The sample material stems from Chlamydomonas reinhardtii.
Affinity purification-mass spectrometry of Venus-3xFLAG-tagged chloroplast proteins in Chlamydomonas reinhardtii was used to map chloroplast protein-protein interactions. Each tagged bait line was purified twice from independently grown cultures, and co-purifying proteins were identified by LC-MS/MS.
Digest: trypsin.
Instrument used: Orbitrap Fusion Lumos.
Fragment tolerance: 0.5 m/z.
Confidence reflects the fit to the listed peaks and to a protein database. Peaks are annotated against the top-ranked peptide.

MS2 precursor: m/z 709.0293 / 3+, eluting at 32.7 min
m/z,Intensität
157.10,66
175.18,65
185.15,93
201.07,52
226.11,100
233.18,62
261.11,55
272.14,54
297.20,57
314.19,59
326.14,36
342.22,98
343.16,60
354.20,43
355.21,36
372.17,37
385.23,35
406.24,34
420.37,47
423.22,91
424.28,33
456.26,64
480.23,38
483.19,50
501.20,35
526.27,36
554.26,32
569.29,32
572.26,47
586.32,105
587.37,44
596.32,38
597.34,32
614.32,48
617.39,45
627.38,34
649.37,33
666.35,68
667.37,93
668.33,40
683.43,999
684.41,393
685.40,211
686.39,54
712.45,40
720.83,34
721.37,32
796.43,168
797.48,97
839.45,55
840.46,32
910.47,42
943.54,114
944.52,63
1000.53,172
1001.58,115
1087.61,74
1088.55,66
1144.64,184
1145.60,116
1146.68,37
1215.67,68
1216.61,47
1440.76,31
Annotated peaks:
- y(1), 175.18
- b(2), 185.15
- b(3), 314.19
- y(5) 2+, 342.22
- b(4), 385.23
- y(3)-NH3, 406.24
- y(3), 423.22
- y(3) iso1, 424.28
- b(5), 456.26
- b(14)-H2O 2+, 554.26
- y(4)-NH3, 569.29
- y(4), 586.32
- y(4) iso1, 587.37
- b(7)-H2O, 596.32
- b(7), 614.32
- y(5)-NH3, 666.35
- b(8)-H2O, 667.37
- b(8)-H2O iso1, 668.33
- y(5), 683.43
- y(5) iso1, 684.41
- y(14) 2+, 720.83
- y(6), 796.43
- y(6) iso1, 797.48
- b(10), 839.45
- b(10) iso1, 840.46
- b(11), 910.47
- y(7), 943.54
- y(7) iso1, 944.52
- y(8), 1000.53
- y(8) iso1, 1001.58
- y(9), 1087.61
- y(10), 1144.64
- y(10) iso1, 1145.60
- y(11), 1215.67
- y(11) iso1, 1216.61
- y(14), 1440.76
Hits:
#1 IAEAATGAPGAAGSGFIPYFTR, 0.99
Mods: none | Chemical formula: C97H145N25O29 | Calculated monoisotopic mass: 2124.0640 Da | Precursor error: +1.0 ppm | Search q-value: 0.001 | Precursor neutral mass: 2124.066 Da | Order taken from the database: I1-A2, T6-G7, P9-G10, F20-T21